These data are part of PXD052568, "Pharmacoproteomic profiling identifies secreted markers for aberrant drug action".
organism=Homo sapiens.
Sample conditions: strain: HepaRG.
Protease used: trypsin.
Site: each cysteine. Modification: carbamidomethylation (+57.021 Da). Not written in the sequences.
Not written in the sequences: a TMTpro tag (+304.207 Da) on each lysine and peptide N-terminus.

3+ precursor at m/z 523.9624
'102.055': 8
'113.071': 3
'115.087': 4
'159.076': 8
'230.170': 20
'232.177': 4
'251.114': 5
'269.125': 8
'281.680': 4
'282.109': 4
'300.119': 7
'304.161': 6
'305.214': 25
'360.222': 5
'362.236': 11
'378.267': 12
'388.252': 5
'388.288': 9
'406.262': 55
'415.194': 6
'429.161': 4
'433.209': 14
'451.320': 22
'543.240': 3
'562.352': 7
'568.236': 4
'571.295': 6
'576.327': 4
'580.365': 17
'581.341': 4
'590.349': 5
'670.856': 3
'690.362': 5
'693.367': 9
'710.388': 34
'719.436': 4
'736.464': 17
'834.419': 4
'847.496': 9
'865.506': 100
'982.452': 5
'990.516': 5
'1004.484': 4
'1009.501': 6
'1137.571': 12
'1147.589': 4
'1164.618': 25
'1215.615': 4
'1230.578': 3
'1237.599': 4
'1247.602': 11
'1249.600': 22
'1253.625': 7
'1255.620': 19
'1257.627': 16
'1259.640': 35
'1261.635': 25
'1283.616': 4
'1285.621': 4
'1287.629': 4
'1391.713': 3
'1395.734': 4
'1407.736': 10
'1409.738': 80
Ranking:
#1 TPSDEREK	confident
Modified residues: only the fixed ones
Share of listed intensity explained: 44%
Neutral mass: 1568.865 Da
Assigned peaks:
- 865.506: y4
- 406.262: b1
- 1164.618: y7
- 305.214: intact tag
- 451.320: y1
- 736.464: y3
- 580.365: y2
- 378.267: a1
- 847.496: y4-18
- 102.055: E immonium
- 300.119: int(PSD)
- 562.352: a3
- 415.194: int(ERE)
- 360.222: y3-17^2
- 590.349: b3
- 990.516: b6
- 719.436: y3-17
- 282.109: int(PSD-18)
- 281.680: y2-18^2
- 429.161: int(PSDE)
- 1147.589: y7-17
- 834.419: b5